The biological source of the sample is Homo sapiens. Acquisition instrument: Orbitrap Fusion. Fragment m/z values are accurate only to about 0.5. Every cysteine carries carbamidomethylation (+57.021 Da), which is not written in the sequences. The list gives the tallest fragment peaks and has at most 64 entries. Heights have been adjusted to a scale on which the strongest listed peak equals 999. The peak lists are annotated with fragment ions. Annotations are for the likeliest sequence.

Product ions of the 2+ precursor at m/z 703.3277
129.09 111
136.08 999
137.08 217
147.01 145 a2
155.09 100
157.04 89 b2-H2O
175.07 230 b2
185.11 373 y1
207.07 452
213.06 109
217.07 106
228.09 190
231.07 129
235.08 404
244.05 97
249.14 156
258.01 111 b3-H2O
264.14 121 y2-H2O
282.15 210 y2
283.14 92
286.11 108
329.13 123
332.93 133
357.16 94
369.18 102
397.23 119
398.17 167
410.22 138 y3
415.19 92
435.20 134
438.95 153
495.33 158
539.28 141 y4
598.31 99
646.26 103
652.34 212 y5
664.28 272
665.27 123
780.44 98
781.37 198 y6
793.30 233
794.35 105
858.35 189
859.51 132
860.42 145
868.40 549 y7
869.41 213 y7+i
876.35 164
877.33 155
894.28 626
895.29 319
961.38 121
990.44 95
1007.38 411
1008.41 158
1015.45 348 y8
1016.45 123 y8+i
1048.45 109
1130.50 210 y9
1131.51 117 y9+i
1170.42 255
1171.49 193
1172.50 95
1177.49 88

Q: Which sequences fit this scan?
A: SSTDFSELEQPR(+10)
Confidence: 0.99
Runners-up: n/a

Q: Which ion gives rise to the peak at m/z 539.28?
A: The peak at m/z 539.28 is assigned to y4, which represents the last 4 residues (EQPR), charge 1+.

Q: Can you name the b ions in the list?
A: b2.

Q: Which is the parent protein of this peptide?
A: Leucine zipper protein 1 (LUZP1, Q86V48), residues 956 to 967.

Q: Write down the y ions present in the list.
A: y1, y2, y3, y4, y5, y6, y7, y8 and y9.